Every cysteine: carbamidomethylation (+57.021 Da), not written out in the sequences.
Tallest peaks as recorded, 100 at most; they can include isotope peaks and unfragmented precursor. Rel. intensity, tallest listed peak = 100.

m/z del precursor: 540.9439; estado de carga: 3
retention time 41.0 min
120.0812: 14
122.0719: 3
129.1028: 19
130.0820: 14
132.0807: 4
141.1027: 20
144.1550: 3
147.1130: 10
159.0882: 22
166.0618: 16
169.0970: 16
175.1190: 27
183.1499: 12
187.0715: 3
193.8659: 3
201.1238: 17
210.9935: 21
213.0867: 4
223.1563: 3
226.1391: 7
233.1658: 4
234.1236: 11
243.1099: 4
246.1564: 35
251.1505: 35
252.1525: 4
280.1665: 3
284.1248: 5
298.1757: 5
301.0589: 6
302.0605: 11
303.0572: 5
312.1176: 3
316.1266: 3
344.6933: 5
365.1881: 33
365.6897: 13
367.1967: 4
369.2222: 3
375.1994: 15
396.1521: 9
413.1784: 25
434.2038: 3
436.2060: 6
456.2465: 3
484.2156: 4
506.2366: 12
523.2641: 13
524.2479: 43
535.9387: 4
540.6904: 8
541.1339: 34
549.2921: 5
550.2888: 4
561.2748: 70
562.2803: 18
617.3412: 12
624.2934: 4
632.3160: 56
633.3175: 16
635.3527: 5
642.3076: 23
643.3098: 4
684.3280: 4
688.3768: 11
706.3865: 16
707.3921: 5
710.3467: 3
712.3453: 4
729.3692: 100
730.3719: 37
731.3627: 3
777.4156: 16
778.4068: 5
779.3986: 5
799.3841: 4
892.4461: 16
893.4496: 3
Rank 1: IHPLSSAADPAWEAR - very high, 99%
Formula: C72H109N21O22
Theoretical neutral mass: 1619.8056 Da
Error: +2.6 ppm
Share of listed intensity explained: 58%
Observed mass: 1619.810 Da
Cleavage: one end was not made by the enzyme
What each peak is: int. PA-CO 141.1027 | int. PA 169.0970 | y1 175.1190 | int. AD 187.0715 | int. LS 201.1238 | int. DP 213.0867 | a2 223.1563 | y2 246.1564 | b2 251.1505 | b2 isotope 252.1525 | int. PLS-H2O 280.1665 | int. ADP 284.1248 | int. PLS 298.1757 | b7-H2O++ 344.6933 | y6++ 365.1881 | y6++ isotope 365.6897 | y3 375.1994 | int. PLSSA 456.2465 | y4 561.2748 | y4 isotope 562.2803 | b6-H2O 617.3412 | y5 632.3160 | y5 isotope 633.3175 | b6 635.3527 | b7-H2O 688.3768 | b7 706.3865 | b7 isotope 707.3921 | y6-NH3 712.3453 | y6 729.3692 | y6 isotope 730.3719 | b9 892.4461 | b9 isotope 893.4496

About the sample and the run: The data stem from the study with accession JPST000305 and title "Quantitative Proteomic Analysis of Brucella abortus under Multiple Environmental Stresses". This one is from Brucella abortus. Sample details: strain: 104-M; material: cells. The digesting enzyme was trypsin. Mass spectrometer: Q Exactive.